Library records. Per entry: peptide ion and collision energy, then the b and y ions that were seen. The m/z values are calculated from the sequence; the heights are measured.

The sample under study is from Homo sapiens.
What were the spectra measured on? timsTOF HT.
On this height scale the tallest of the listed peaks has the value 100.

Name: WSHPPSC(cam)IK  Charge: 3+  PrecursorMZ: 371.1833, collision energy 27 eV
260.197; 100% y2
420.228; 68% y3
507.260; 90% y4
604.312; 53% y5
701.365; 40% y6

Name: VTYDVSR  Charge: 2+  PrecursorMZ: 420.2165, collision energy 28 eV
361.219; 15% y3
364.187; 34% b3
476.246; 59% y4
578.282; 16% b5
639.310; 100% y5
740.357; 69% y6

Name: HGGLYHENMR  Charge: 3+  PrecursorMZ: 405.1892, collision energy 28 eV
195.088; 11% b2
252.109; 22% b3
306.159; 9% y2
333.161; 4% b6^2+
343.656; 19% y5^2+
365.193; 62% b4
397.683; 12% b7^2+
420.202; 42% y3
425.187; 17% y6^2+
454.704; 10% b8^2+
481.729; 5% y7^2+
510.240; 12% y8^2+
528.257; 41% b5
538.751; 10% y9^2+
549.245; 100% y4
665.315; 6% b6
686.304; 81% y5
794.358; 4% b7
849.367; 24% y6
962.451; 4% y7

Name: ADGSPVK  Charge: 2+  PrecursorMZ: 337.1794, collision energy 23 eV
244.093; 3% b3
246.181; 8% y2
331.125; 1% b4
343.234; 48% y3
428.178; 4% b5
430.266; 17% y4
487.287; 78% y5
527.246; 4% b6
602.314; 100% y6

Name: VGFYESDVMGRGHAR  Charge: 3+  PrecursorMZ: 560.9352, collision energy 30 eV
304.166; 54% b3
440.236; 33% y4
442.238; 57% y8^2+
543.267; 77% y10^2+
607.788; 51% y11^2+
689.320; 100% y12^2+
762.854; 41% y13^2+
791.365; 78% y14^2+

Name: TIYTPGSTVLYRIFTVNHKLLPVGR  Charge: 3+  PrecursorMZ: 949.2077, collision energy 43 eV
378.202; 46% b3
460.295; 58% y8^2+
479.250; 41% b4
541.346; 48% y5
654.430; 33% y6
720.356; 25% b7
747.451; 33% y13^2+
782.525; 55% y7
963.575; 35% y16^2+
1153.139; 100% b20^2+
1184.187; 41% y21^2+
1234.710; 27% y22^2+
1316.242; 30% y23^2+

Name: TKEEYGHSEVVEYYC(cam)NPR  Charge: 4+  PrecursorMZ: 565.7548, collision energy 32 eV
230.150; 72% b2
386.215; 63% y3
531.230; 100% b9^2+
546.245; 67% y4
580.765; 96% b10^2+
630.299; 73% b11^2+
651.298; 46% b5
694.820; 46% b12^2+
708.320; 29% b6
709.309; 47% y5
845.379; 33% b7
872.372; 50% y6
1061.453; 25% b9
1259.590; 34% b11

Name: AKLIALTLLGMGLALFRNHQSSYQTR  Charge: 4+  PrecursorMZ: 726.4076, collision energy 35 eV
313.223; 23% b3
711.476; 61% b7
712.345; 100% y11^2+
741.353; 38% y6
768.887; 68% y12^2+
804.406; 74% y13^2+
824.560; 51% b8
860.948; 34% y14^2+
889.458; 50% y15^2+
954.979; 51% y16^2+
983.489; 87% y17^2+
994.666; 43% b10
1006.470; 50% y8
1040.031; 92% y18^2+
1203.639; 45% y21^2+

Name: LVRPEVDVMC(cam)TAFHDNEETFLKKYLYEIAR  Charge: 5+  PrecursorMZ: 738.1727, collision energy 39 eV
246.156; 61% y2
359.240; 45% y3
454.764; 100% b8^2+
488.283; 46% y4
592.345; 69% y9^2+
595.356; 47% b5
651.346; 98% y5
694.425; 51% b6
764.430; 49% y6
772.945; 68% y12^2+
809.452; 52% b7
885.919; 66% b15^2+
908.520; 38% b8
927.493; 46% y7
942.940; 53% b16^2+
1039.560; 29% b9
1055.588; 42% y8
1085.052; 48% y17^2+
1158.587; 50% y18^2+
1183.683; 52% y9
1244.629; 55% y20^2+

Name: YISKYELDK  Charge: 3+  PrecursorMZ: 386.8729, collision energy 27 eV
262.140; 41% y2
375.224; 100% y3
441.732; 99% y7^2+
667.330; 64% y5
795.425; 53% y6

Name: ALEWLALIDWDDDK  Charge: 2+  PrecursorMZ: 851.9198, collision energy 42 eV
262.140; 53% y2
314.171; 92% b3
377.167; 87% y3
492.194; 86% y4
500.250; 52% b4
613.334; 100% b5
678.273; 32% y5
684.372; 34% b6
793.300; 98% y6
797.456; 35% b7
906.384; 63% y7
910.540; 52% b8
1019.468; 55% y8
1090.505; 45% y9
1203.589; 28% y10
1389.668; 67% y11

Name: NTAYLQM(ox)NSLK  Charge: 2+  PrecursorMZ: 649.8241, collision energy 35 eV
287.135; 61% b3
347.229; 51% y3
461.272; 100% y4
608.307; 48% y5
736.366; 30% y6
849.450; 56% y7
1012.513; 46% y8
1083.550; 29% y9

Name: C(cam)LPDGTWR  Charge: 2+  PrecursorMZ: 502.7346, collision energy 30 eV
371.175; 46% b3
462.246; 69% y3
519.267; 53% y4
634.294; 50% y5
731.347; 100% y6
844.431; 31% y7